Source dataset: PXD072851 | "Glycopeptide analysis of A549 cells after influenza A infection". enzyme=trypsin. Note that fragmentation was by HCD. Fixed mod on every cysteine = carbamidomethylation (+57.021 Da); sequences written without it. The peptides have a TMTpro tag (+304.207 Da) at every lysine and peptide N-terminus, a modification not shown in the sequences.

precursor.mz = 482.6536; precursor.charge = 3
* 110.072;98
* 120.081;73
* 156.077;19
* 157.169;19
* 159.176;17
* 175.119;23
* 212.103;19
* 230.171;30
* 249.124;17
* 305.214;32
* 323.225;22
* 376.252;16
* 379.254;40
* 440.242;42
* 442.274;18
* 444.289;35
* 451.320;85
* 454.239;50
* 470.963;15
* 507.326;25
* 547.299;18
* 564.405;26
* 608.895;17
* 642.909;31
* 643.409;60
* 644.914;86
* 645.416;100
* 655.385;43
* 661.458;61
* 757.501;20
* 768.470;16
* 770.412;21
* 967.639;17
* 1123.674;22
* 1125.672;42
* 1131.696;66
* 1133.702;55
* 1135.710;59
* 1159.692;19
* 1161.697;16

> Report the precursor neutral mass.
1444.939 Da; that is (m/z − 1.00728) times 3.

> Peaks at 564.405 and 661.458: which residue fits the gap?
The gap equals 97.053 and corresponds to proline (P), which has a residue mass of 97.053.

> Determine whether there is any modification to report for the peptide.
No modification to report.

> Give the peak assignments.
| m/z | ion |
|---|---|
| 451.320 | y1 |
| 564.405 | y2 |
| 661.458 | y3 |
| 757.501 | y4-NH3 |
| 379.254 | y4-NH3^2 |
| 655.385 | b3-NH3 |
| 768.470 | b4-NH3 |
| 305.214 | intact tag |

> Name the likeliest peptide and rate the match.
RPNLPLK (highly likely)

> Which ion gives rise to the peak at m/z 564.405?
Peak m/z 564.405 -> y2: the last 2 residues (LK), charge 1+.